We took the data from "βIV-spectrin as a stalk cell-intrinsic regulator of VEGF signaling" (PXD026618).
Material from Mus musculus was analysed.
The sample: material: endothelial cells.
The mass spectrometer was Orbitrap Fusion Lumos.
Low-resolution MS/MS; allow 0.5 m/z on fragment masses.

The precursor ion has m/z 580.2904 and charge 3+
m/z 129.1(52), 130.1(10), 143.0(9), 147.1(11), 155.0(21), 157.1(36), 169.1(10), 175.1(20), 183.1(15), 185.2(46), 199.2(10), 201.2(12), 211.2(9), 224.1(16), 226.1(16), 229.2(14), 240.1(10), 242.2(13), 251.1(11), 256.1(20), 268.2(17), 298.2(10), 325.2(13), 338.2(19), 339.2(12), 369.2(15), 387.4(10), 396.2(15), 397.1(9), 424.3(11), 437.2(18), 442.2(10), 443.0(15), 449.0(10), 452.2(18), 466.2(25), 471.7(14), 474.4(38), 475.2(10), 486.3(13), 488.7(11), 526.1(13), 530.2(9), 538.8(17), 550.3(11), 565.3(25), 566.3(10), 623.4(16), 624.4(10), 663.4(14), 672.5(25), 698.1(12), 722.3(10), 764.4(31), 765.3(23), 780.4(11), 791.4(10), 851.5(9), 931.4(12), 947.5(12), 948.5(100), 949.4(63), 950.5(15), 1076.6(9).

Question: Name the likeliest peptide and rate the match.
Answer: IDS(ph)PGLKPASQQVYR (confident)

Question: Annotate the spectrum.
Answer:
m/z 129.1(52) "?", 130.1(10) "?", 143.0(9) "?", 147.1(11) "?", 155.0(21) "?", 157.1(36) "y1-H2O", 169.1(10) "?", 175.1(20) "y1", 183.1(15) "?", 185.2(46) "?", 199.2(10) "?", 201.2(12) "a2", 211.2(9) "?", 224.1(16) "?", 226.1(16) "?", 229.2(14) "b2", 240.1(10) "?", 242.2(13) "?", 251.1(11) "?", 256.1(20) "?", 268.2(17) "?", 298.2(10) "b3-H3PO4", 325.2(13) "?", 338.2(19) "y2", 339.2(12) "?", 369.2(15) "?", 387.4(10) "?", 396.2(15) "b3 or b7++", 397.1(9) "?", 424.3(11) "?", 437.2(18) "y3", 442.2(10) "?", 443.0(15) "?", 449.0(10) "?", 452.2(18) "b5-H3PO4", 466.2(25) "?", 471.7(14) "?", 474.4(38) "y8++ or b10-H3PO4++", 475.2(10) "?", 486.3(13) "?", 488.7(11) "?", 526.1(13) "?", 530.2(9) "?", 538.8(17) "y9++ or b11-H3PO4++", 550.3(11) "b5", 565.3(25) "y4 or b6-H3PO4", 566.3(10) "?", 623.4(16) "?", 624.4(10) "?", 663.4(14) "?", 672.5(25) "y12++", 698.1(12) "?", 722.3(10) "?", 764.4(31) "y14-H3PO4++", 765.3(23) "?", 780.4(11) "y6", 791.4(10) "b7", 851.5(9) "y7", 931.4(12) "?", 947.5(12) "?", 948.5(100) "y8", 949.4(63) "y8 isotope", 950.5(15) "?", 1076.6(9) "y9 or b11-H3PO4".